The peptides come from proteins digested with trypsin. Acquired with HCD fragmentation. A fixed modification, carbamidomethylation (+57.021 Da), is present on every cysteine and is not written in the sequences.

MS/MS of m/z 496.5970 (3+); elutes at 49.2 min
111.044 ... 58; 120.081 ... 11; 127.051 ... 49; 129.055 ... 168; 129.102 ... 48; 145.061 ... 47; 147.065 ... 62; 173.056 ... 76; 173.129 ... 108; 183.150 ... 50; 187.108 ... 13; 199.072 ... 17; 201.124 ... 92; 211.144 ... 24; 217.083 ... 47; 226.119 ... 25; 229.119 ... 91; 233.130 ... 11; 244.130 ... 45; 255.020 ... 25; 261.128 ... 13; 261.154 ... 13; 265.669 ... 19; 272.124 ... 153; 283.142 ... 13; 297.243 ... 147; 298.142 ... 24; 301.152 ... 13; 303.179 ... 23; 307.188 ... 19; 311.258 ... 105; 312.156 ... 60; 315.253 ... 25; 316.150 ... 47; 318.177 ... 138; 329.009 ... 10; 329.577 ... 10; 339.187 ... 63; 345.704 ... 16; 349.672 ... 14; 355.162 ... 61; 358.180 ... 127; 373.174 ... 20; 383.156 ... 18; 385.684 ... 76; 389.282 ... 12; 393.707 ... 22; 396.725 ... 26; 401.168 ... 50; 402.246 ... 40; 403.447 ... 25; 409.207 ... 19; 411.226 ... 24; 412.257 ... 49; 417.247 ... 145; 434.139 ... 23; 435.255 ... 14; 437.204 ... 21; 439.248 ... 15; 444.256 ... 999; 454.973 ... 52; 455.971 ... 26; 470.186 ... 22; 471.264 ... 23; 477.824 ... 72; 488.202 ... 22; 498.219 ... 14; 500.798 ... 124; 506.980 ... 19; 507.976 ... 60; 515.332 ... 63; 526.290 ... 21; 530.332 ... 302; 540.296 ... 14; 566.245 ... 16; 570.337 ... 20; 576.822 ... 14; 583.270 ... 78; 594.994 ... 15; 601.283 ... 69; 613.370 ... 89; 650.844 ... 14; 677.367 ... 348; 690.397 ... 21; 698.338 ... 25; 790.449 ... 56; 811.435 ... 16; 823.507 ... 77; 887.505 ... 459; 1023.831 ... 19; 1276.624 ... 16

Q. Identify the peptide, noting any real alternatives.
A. GDVESIPIM(ox)LVGNK, 99%

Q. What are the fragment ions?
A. 261.154 is y2, 318.177 is y3, 417.247 is y4, 530.332 is y5, 265.669 is y5^2+, 677.367 is y6, 339.187 is y6^2+, 790.449 is y7, 887.505 is y8, 444.256 is y8^2+, 500.798 is y9^2+, 439.248 is y12^3+, 173.056 is b2, 272.124 is b3, 401.168 is b4, 488.202 is b5, 601.283 is b6, 698.338 is b7, 129.102 is y1-H2O, 301.152 is y3-NH3, 613.370 is y6-CH4SO, 307.188 is y6-CH4SO^2+, 823.507 is y8-CH4SO, 412.257 is y8-CH4SO^2+, 383.156 is b4-H2O, 470.186 is b5-H2O, 583.270 is b6-H2O, 145.061 is a2, 244.130 is a3, 373.174 is a4, 173.129 is internal-SI-CO, 183.150 is internal-IP-CO, 199.072 is internal-ES-H2O, 201.124 is internal-SI, 211.144 is internal-IP, 217.083 is internal-ES, 229.119 is internal-VE, 233.130 is internal-IM(ox)-CO, 261.128 is internal-IM(ox), 298.142 is internal-VES-H2O, 316.150 is internal-VES, 358.180 is internal-PIM(ox), 471.264 is internal-IPIM(ox), 570.337 is internal-PIM(ox)LV